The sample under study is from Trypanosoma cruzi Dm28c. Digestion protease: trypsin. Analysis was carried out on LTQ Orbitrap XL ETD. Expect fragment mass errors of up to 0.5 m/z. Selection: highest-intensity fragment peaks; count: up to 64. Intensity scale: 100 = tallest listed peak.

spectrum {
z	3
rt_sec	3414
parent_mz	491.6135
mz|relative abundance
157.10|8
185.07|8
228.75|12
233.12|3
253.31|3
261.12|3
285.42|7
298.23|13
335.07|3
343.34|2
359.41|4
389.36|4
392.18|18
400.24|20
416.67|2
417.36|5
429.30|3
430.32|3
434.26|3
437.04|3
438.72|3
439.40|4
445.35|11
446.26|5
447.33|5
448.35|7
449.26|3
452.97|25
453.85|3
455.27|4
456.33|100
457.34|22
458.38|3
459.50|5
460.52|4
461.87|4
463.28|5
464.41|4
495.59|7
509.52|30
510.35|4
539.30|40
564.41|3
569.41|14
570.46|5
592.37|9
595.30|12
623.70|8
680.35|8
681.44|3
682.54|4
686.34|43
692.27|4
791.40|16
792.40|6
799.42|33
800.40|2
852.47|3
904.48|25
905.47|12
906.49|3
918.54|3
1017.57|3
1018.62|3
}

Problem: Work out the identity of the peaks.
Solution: 456.33 [y4]; 509.52 [b8(2+)]; 452.97 [b7(2+)]; 904.48 [b7]; 457.34 [y4 13C]; 400.24 [b3]; 791.40 [b6]; 569.41 [y5]; 905.47 [b7 13C]; 228.75 [y4(2+)]; 157.10 [y1-H2O]; 792.40 [b6 13C]; 570.46 [y5 13C]; 692.27 [b5]; 359.41 [y3]; 682.54 [y6]; 1017.57 [b8]

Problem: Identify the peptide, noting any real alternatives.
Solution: VHYYEVLLPLAR
Confidence in the match: 99%
Competing matches: n/a

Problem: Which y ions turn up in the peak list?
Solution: y3, y4, y5 and y6.